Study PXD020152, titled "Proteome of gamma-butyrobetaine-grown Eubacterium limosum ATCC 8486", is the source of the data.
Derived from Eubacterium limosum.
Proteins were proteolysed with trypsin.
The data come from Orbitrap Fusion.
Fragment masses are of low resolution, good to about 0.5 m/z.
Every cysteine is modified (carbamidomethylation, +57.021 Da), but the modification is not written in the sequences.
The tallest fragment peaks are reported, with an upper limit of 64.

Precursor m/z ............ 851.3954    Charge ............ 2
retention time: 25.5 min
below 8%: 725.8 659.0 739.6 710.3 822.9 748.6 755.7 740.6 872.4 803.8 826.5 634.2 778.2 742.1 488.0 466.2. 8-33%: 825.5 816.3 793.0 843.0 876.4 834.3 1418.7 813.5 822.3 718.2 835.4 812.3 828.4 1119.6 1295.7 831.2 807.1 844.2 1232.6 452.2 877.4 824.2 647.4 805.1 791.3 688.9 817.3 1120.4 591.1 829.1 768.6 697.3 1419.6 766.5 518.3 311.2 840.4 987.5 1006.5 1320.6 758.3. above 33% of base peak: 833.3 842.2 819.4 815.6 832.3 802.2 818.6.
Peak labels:
518.3 y4
647.4 y5 +E
819.4 y7 +TA
876.4 y8 +G
1119.6 y10 +NE
1232.6 y11 +L
1418.7 y13 +GE
697.3 b7
987.5 y9-H2O
452.2 b5-H2O
842.2 p-H2O++
877.4 y8 isotope
1120.4 y10 isotope
1419.6 y13 isotope
Candidates, best first:
#1 APN[+0.9840]GELNEGTAEEIEK (confidence 80%)
Measured neutral mass: 1700.776 Da